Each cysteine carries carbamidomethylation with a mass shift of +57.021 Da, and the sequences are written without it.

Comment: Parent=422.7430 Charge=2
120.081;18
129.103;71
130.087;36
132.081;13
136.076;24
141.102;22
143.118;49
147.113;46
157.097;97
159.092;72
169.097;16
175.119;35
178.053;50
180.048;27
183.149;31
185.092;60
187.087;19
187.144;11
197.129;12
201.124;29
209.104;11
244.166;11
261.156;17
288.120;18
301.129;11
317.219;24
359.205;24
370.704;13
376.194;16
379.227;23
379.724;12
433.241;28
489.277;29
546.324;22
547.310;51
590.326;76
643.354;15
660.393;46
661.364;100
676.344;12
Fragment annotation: {"147.113": "y1", "317.219": "y3", "547.310": "y5", "660.393": "y6", "379.227": "y7²⁺", "185.092": "b2", "129.103": "y1-H2O", "130.087": "y1-NH3", "157.097": "a2", "288.120": "int(TEG)"}
Possible peptides:
- SPLTEGIK, very high
Precursor error: +1.5 ppm
Matched intensity: 36%
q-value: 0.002
Precursor neutral mass: 843.471 Da
Residues the ladder does not order: T4-E5, G6-I7

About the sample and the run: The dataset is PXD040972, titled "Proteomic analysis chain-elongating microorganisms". Conditions of this sample: organism: Clostridium kluyveri-dominated enrichment culture; material: cell pellet; medium: mineral medium. Enzyme: trypsin. Instrument: Q Exactive (fragmentation by HCD).